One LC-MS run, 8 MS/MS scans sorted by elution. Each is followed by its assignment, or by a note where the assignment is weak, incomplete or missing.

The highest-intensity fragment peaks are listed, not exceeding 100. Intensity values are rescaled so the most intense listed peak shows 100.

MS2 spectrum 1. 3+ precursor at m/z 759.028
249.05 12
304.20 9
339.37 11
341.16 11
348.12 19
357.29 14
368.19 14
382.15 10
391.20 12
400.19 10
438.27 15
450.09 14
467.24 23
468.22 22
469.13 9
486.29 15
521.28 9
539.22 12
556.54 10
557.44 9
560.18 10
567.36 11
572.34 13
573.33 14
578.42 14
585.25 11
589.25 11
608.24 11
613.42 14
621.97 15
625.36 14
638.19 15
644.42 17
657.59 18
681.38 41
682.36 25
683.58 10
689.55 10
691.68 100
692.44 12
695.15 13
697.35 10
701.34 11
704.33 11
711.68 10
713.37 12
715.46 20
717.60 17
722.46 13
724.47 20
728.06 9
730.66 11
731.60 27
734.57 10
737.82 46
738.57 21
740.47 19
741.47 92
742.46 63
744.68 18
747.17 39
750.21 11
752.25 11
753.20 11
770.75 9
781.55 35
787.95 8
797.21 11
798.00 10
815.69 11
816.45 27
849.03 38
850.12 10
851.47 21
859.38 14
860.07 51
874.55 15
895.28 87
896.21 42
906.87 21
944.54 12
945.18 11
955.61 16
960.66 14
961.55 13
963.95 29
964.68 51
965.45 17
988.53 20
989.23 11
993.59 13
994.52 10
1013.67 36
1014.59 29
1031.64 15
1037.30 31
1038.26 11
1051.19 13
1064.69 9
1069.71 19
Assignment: M[Oxidation]TVDDNASFRQPDHAALVDR via the M+1 peak (secure)
PTMs: oxidation on M1; Calculated mass: 2273.0495 Da; Source protein: Succinate--CoA ligase [ADP-forming] subunit beta (sucC, U1FB21)
Identified fragments: 747.17 -> b13²⁺; 849.03 -> y15²⁺; 1013.67 -> y18²⁺; 781.55 -> y7; 963.95 -> y17²⁺; 851.47 -> b15²⁺; 348.12 -> b3; 644.42 -> y6; 573.33 -> y5; 993.59 -> y9; 249.05 -> b2; 994.52 -> y9+i

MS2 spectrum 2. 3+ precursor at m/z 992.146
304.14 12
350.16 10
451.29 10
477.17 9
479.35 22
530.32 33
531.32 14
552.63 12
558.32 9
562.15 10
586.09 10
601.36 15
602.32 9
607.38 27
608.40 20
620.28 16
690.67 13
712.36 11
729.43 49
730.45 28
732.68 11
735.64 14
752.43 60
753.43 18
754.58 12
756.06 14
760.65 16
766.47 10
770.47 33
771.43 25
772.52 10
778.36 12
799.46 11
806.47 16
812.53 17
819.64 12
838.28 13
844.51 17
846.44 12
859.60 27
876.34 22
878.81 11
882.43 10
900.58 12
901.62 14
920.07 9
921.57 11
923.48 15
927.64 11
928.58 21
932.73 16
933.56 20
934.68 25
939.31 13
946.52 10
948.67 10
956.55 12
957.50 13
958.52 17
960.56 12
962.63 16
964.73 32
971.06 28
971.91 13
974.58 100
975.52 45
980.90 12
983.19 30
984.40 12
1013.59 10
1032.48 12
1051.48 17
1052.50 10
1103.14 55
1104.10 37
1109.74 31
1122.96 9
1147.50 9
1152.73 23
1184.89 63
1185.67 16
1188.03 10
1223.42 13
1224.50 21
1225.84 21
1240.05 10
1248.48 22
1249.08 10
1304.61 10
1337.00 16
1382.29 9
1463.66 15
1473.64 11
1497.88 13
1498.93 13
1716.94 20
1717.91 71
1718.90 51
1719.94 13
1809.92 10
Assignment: VLHEKYPELN[Deamidated]EASPFDM[Oxidation]IDKAPEER (probable)
PTMs: deamidation on N10 and oxidation on M17; Calculated mass: 2973.4066 Da; Source protein: Elongation factor Tu (tuf, A0A9X5LVN5)
Identified fragments: 1184.89 -> y20²⁺; 752.43 -> b6-H2O; 1103.14 -> y19²⁺; 729.43 -> y6; 770.47 -> b6; 530.32 -> y4; 1109.74 -> b9; 730.45 -> y6+i; 607.38 -> b5; 479.35 -> b4; 933.56 -> y16²⁺; 844.51 -> y7; 1463.66 -> y12; 601.36 -> y5; 531.32 -> y4+i; 1223.42 -> b21²⁺; 957.50 -> y8; 304.14 -> y2; 732.68 -> y12²⁺; 878.81 -> b15²⁺; 712.36 -> y6-NH3; 451.29 -> a4; 1249.08 -> y21²⁺

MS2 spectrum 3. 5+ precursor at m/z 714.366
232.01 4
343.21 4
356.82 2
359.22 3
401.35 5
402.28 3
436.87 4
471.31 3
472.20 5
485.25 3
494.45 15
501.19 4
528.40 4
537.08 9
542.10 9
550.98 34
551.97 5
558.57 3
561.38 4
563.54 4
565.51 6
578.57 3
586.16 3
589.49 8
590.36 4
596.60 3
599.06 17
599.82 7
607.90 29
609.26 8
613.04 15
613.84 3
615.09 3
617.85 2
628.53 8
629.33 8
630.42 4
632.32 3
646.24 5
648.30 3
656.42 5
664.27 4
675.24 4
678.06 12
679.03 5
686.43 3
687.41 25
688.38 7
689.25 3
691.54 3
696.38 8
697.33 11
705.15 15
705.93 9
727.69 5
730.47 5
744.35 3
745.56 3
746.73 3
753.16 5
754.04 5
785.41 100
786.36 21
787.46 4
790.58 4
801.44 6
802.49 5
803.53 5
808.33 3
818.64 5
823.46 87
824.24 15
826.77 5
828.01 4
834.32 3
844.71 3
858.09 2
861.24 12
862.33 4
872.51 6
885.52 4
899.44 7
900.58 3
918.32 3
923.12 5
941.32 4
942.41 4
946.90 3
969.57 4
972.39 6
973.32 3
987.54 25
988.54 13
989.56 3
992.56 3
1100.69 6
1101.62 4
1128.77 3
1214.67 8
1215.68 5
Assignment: KSGAGEVTAADINPPASVTIHNPDLHIATLNDDGR via the M+1 peak (probable)
PTMs: none; Calculated mass: 3565.7761 Da; Source protein: DNA-directed RNA polymerase subunit alpha (rpoA, U1ETJ2)
Identified fragments: 785.41 -> y22³⁺; 823.46 -> y23³⁺; 550.98 -> b12²⁺; 607.90 -> b13²⁺; 987.54 -> b11; 599.06 -> b13-H2O²⁺; 494.45 -> b11²⁺; 613.04 -> y11²⁺; 705.15 -> b15²⁺; 988.54 -> b11+i; 861.24 -> y8 or y24³⁺; 1214.67 -> b13; 629.33 -> b7; 1100.69 -> b12; 872.51 -> b10; 801.44 -> b9; 1215.68 -> b13+i; 730.47 -> b8; 1101.62 -> b12+i; 630.42 -> b7+i

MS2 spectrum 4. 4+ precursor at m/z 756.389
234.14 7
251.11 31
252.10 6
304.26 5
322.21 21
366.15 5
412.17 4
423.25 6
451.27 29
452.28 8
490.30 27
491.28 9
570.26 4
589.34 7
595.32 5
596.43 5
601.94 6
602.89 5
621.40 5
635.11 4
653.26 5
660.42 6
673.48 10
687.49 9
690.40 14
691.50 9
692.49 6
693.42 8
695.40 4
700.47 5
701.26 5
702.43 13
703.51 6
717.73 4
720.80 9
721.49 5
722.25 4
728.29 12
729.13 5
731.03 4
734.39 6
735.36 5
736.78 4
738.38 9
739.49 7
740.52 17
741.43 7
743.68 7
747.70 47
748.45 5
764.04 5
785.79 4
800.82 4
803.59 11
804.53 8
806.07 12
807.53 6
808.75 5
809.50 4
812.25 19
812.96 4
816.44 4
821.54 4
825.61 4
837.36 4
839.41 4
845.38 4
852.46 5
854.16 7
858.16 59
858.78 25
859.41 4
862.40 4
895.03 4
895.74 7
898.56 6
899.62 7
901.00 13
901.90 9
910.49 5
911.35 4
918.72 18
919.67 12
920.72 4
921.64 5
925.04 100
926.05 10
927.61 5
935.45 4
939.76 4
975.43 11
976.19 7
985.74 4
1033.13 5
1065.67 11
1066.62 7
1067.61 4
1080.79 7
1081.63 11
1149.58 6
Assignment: LHAEPGEKPNPNDHLGLHFDLTVPFAR via the M+1 peak (favoured); or LHAEPGEKPNPN[Deamidated]DHLGLHFDLTVPFAR (outside chance); or LHAEPGEKPN[Deamidated]PNDHLGLHFDLTVPFAR (outside chance)
Identified fragments for the leading candidate: 858.16 -> y23³⁺; 251.11 -> b2; 451.27 -> b4; 490.30 -> y4; 322.21 -> b3; 812.25 -> y14²⁺; 740.52 -> b20³⁺; 690.40 -> y6; 702.43 -> b19³⁺; 901.00 -> y24³⁺; 803.59 -> y7; 975.43 -> y17²⁺; 1065.67 -> y9; 673.48 -> y6-NH3; 491.28 -> y4+i; 720.80 -> y19³⁺; 452.28 -> b4+i; 589.34 -> y5; 1066.62 -> y9+i; 734.39 -> b7; 910.49 -> b17²⁺; 862.40 -> b8

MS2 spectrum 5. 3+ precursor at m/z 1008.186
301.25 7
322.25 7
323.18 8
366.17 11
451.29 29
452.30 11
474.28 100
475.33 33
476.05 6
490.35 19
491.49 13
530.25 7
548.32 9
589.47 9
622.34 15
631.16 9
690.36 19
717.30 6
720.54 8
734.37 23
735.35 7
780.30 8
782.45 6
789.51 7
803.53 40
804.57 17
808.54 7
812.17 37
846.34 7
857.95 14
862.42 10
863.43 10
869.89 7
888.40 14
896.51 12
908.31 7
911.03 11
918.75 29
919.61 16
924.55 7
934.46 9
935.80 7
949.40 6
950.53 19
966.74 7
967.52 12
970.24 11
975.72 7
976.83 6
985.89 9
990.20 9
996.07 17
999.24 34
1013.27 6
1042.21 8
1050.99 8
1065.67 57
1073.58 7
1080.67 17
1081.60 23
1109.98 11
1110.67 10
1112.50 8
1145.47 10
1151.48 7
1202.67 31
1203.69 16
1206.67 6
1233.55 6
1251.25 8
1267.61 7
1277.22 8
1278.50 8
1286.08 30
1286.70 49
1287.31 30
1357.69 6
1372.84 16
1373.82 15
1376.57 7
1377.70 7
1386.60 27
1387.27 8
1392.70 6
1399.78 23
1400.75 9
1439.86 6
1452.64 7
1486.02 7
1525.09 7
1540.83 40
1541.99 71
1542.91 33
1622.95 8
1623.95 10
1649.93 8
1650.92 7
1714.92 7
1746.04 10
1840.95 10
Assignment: LHAEPGEKPNPNDHLGLHFDLTVPFAR via the M+1 peak (uncertain); or LHAEPGEKPNPN[Deamidated]DHLGLHFDLTVPFAR (uncertain)
Identified fragments for the leading candidate: 1065.67 -> y9; 803.53 -> y7; 812.17 -> y14²⁺; 1202.67 -> y10; 1286.08 -> y23²⁺; 451.29 -> b4; 1386.60 -> y25²⁺; 1399.78 -> b13; 734.37 -> b7; 690.36 -> y6; 490.35 -> y4; 1080.67 -> y19²⁺; 804.57 -> y7+i; 1372.84 -> y12; 1203.69 -> y10+i; 1373.82 -> y12+i; 857.95 -> y23³⁺; 452.30 -> b4+i; 1109.98 -> b20²⁺; 970.24 -> b18-H2O²⁺ or y26³⁺; 862.42 -> b8; 548.32 -> b5; 1400.75 -> b13+i; 589.47 -> y5; 1649.93 -> b15; 1277.22 -> y23-H2O²⁺; 1622.95 -> y14; 1267.61 -> b12-NH3; 530.25 -> b5-H2O; 1073.58 -> b10; 1486.02 -> y13; 322.25 -> b3; 1650.92 -> b15+i; 924.55 -> y25³⁺; 735.35 -> b7+i

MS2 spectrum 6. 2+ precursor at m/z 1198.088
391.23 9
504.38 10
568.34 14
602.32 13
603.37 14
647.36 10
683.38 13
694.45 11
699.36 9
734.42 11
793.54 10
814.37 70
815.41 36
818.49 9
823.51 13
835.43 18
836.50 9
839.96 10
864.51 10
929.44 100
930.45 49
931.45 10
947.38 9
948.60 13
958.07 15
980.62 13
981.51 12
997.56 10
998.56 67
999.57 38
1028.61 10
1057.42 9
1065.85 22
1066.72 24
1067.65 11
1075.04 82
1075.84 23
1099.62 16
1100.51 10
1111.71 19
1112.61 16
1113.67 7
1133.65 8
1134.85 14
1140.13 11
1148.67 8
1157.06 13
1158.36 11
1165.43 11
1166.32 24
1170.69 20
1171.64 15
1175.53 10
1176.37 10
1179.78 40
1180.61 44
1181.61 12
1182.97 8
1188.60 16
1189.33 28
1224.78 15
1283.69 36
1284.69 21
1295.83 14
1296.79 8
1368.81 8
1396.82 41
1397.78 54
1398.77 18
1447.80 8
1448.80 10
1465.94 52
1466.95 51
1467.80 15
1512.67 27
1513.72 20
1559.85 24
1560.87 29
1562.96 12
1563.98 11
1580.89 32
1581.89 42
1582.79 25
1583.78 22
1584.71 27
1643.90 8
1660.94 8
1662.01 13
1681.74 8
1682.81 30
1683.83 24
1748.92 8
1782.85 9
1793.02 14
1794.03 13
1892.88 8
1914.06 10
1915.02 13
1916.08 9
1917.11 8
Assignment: MDQARPDDVAALIYTSGTTGSPK via the M+1 peak (secure)
PTMs: none; Calculated mass: 2393.1533 Da; Source protein: AMP-binding enzyme (H641_02718, U1GLG1)
Identified fragments: 929.44 -> b8; 1075.04 -> y21²⁺; 814.37 -> b7; 998.56 -> y10; 1465.94 -> y15; 1466.95 -> y15+i; 930.45 -> b8+i; 1396.82 -> b13; 999.57 -> y10+i; 1283.69 -> b12; 815.41 -> b7+i; 1580.89 -> y16; 1560.87 -> b14+i; 1559.85 -> b14; 1284.69 -> b12+i; 1170.69 -> b11; 1111.71 -> y11; 835.43 -> y9; 1112.61 -> y11+i; 1188.60 -> p-H2O²⁺; 1099.62 -> b10; 1224.78 -> y12; 1171.64 -> b11+i; 1793.02 -> y18; 1295.83 -> y13; 602.32 -> b5; 1794.03 -> y18+i; 734.42 -> y8; 1028.61 -> b9; 1100.51 -> b10+i; 647.36 -> y7; 1448.80 -> y15-NH3; 818.49 -> y9-NH3; 836.50 -> y9+i; 699.36 -> b6; 1660.94 -> b15; 1447.80 -> y15-H2O; 1368.81 -> a13; 1296.79 -> y13+i; 1643.90 -> b15-NH3

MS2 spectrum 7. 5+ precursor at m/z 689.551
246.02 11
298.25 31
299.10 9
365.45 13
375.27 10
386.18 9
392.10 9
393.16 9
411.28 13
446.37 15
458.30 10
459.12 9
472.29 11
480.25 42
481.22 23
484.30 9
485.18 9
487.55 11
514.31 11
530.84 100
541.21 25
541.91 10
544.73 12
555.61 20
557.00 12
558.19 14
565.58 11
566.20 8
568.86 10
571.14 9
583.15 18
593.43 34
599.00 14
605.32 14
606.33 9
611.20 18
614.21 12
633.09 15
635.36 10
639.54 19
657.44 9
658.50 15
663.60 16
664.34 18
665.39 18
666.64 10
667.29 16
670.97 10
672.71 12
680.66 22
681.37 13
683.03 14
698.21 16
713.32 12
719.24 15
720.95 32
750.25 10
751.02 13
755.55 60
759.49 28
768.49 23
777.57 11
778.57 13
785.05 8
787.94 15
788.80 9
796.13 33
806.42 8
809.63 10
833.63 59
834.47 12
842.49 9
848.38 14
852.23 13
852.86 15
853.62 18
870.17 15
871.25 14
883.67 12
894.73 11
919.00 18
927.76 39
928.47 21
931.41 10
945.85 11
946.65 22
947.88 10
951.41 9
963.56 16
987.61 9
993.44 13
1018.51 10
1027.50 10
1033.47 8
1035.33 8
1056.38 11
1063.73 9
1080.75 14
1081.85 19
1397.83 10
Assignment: IPSIFVWTHDSIGVGEDGPTHQPIEHLAAYR via the M+1 peak (probable); or IPSIFVWTHDSIGVGEDGPTHQ[Deamidated]PIEHLAAYR (outside chance)
PTMs: none; Calculated mass: 3441.7106 Da; Source protein: Transketolase (L860_08060, A0A9X5LSZ4)
Identified fragments for the leading candidate: 480.25 -> y4; 927.76 -> b17²⁺; 593.43 -> y5; 720.95 -> y20³⁺; 298.25 -> b3; 870.17 -> b16²⁺; 599.00 -> b10²⁺; 1080.75 -> y20²⁺; 411.28 -> b4; 842.49 -> y7-NH3; 657.44 -> b6

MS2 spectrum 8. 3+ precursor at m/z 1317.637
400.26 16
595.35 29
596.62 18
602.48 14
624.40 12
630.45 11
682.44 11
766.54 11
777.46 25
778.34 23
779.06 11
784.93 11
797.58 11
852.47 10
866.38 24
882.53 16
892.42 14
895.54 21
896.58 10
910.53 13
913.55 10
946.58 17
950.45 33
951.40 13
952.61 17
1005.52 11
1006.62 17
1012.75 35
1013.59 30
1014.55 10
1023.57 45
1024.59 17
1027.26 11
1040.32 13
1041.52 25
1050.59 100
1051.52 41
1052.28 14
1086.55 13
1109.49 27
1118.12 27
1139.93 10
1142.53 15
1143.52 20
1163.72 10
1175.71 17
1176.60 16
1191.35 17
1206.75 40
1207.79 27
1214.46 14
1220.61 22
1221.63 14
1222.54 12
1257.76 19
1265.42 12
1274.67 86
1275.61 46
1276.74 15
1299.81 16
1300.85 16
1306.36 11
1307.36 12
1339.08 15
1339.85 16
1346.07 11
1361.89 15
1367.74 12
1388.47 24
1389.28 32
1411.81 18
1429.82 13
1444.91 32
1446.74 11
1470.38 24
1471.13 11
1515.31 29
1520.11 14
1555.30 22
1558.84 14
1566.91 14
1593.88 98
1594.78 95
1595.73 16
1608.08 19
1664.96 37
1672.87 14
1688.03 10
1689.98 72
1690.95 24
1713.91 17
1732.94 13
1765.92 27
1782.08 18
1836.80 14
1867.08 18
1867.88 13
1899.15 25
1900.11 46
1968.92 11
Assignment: GHSITSMQAVYVPADDYTDPAPATTFAHLDATTELSR via the M+1 peak (probable)
PTMs: none; Calculated mass: 3948.8476 Da; Source protein: ATP synthase subunit beta (atpD, U1F213)
Identified fragments: 1274.67 -> b12; 1275.61 -> b12+i; 1012.75 -> b10; 950.45 -> y18²⁺; 1899.15 -> y18; 777.46 -> y7; 1388.47 -> y26²⁺; 895.54 -> b9-H2O; 1257.76 -> b12-NH3; 1713.91 -> y16-NH3; 1175.71 -> b11; 1339.08 -> y25²⁺; 1142.53 -> y10; 1672.87 -> b16; 892.42 -> y8; 1005.52 -> y9; 913.55 -> b9; 896.58 -> b9-H2O+i; 1139.93 -> y21²⁺

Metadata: The sample derives from Cutibacterium granulosum DSM 20700. The peptides come from proteins digested with trypsin. The fragmentation method was CID, and the measurements were made on Orbitrap Fusion Lumos. The fragment scans are low resolution (about ±0.5 m/z).